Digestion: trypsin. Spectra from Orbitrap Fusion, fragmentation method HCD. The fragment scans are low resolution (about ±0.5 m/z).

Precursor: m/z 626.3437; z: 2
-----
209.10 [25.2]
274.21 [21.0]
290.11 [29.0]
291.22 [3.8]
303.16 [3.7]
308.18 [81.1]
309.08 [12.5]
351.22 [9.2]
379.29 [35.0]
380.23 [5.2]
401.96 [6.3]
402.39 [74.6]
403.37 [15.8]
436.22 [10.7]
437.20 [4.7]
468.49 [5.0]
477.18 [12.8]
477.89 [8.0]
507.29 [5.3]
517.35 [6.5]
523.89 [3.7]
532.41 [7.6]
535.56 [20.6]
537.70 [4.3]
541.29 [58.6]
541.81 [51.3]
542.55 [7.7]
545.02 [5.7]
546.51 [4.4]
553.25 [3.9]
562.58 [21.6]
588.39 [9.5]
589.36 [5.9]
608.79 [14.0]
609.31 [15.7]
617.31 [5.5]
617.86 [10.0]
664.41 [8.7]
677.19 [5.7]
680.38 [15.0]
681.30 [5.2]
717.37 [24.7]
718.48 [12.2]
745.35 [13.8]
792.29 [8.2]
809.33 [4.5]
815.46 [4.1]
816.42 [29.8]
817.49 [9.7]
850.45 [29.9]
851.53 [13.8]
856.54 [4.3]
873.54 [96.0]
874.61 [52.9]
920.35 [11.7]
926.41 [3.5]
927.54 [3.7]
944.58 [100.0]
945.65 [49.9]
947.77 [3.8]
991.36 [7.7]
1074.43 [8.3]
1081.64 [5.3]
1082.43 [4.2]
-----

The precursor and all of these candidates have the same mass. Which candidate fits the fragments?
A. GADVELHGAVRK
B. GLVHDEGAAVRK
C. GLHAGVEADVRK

The answer is C. Matching b and y ions: 5 for A, 6 for B and 18 for C.

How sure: confident, 99%
Annotation: y9 944.58; y8 873.54; b3 308.18; y3 402.39; y10^2 541.29; y8+i 874.61; y9+i 945.65; b4 379.29; b9 850.45; y7 816.42; b3-H2O 290.11; y6 717.37; y3+i 403.37; b9+i 851.53; y6+i 718.48; b5 436.22; y7+i 817.49; y5 588.39; a4 351.22; b7 664.41; y10 1081.64; b4+i 380.23; y8-NH3 856.54; y9-NH3 927.54; y2 303.16